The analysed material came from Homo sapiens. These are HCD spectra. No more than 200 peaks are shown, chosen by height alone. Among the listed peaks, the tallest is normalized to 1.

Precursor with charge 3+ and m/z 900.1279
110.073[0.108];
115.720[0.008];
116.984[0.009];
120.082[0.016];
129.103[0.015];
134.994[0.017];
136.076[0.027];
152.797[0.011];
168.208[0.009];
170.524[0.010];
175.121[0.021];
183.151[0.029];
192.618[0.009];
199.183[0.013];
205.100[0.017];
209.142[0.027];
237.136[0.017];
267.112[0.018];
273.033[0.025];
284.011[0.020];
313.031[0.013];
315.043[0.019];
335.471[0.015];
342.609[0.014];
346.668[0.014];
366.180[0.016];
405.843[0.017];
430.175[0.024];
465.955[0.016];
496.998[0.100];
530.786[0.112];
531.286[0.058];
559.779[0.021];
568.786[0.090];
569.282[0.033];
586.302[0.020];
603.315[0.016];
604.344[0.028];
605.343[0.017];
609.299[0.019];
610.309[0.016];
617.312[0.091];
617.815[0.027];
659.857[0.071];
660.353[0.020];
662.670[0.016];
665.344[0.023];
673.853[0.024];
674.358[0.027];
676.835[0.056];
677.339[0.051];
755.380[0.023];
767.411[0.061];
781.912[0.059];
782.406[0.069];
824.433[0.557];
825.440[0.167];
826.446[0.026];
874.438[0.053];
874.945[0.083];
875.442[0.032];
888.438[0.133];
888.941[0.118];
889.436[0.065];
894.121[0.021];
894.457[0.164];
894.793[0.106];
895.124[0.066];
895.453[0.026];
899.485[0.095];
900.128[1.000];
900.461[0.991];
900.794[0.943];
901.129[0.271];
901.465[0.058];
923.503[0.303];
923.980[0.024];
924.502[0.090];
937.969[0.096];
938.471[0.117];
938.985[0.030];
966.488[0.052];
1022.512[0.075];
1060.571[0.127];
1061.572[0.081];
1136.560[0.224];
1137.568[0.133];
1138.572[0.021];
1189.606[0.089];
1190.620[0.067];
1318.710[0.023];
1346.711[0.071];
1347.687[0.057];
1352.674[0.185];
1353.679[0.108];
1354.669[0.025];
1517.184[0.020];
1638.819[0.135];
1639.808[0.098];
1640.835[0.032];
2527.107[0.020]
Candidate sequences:
* AEYIAKMTIN(+0.98)PIYEHVGYTTLNR (confidence 0.90)
Modified residues: deamidation on N10; Calculated mass: 2697.3472 Da; Intensity explained: 84%; Bond coverage: 10 of 22; Precursor neutral mass: 2697.362 Da; Residues whose order the peaks leave open: A1-N10, T19-N22
Fragment annotation: y1+ (175.121), y5+ (604.344), y6+ (767.411), y7+ (824.433), y8+ (923.503), y9+ (1060.571), y9++ (530.786), y10+ (1189.606), y11+ (1352.674), y11++ (676.835), y13++ (781.912), b10+ (1136.560), b10++ (568.786), b11++ (617.312), b12+ (1346.711), b12++ (673.853), b13++ (755.380), b14+ (1638.819), b15++ (888.438), b16++ (937.969), b17++ (966.488), y10-H2O++ (586.302), b10-H2O++ (559.779), b12-NH3++ (665.344), a12+ (1318.710), prec-H2O+++ (894.121), prec-NH3+++ (894.457), prec+++ (900.128), internal-HV-CO (209.142), internal-HV (237.136), internal-EH (267.112), internal-EHV (366.180), internal-YEH (430.175), imm. H (110.073), imm. Y (136.076), y9++ M+1 (531.286), y5+ M+1 (605.343), b11++ M+1 (617.815), b12++ M+1 (674.358), y11++ M+1 (677.339), y7+ M+1 (825.440), y7+ M+2 (826.446), b15++ M+1 (888.941), b15++ M+2 (889.436), prec-NH3+++ M+1 (894.793), prec-NH3+++ M+2 (895.124), prec-NH3+++ M+3 (895.453), prec+++ M+1 (900.461), prec+++ M+2 (900.794), prec+++ M+3 (901.129), y8+ M+1 (924.502), b16++ M+1 (938.471), y9+ M+1 (1061.572), b10+ M+1 (1137.568), b10+ M+2 (1138.572), y11+ M+1 (1353.679)